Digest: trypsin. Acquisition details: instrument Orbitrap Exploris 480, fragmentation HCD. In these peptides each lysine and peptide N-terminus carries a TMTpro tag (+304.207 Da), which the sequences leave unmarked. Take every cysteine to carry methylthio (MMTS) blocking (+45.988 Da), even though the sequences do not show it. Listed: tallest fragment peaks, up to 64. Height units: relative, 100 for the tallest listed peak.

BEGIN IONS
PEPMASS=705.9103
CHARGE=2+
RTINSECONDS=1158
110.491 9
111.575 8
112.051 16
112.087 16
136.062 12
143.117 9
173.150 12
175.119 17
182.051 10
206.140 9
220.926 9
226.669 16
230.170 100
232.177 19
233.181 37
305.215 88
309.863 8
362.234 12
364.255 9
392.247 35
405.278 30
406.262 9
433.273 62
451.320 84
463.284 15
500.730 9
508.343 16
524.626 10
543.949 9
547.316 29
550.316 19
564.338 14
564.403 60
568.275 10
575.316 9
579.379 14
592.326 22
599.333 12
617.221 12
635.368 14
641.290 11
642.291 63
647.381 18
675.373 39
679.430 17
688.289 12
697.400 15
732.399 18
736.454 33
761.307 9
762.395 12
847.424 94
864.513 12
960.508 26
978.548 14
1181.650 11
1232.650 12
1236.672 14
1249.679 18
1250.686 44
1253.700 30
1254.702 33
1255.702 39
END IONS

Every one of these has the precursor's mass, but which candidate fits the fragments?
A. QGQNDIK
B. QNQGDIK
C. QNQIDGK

The answer is B, QNQGDIK. Totals of matched b and y ions: 8 for A, 12 for B and 9 for C.

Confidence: near certain, 99%
Matched peaks:
- tag ion, 305.215
- a1, 405.278
- b1, 433.273
- y1, 451.320
- b2, 547.316
- y2, 564.403
- a3, 647.381
- b3, 675.373
- y3, 679.430
- parent-NH3 2+, 697.400
- b4, 732.399
- y4, 736.454
- b5, 847.424
- y5, 864.513
- b6, 960.508
- y6, 978.548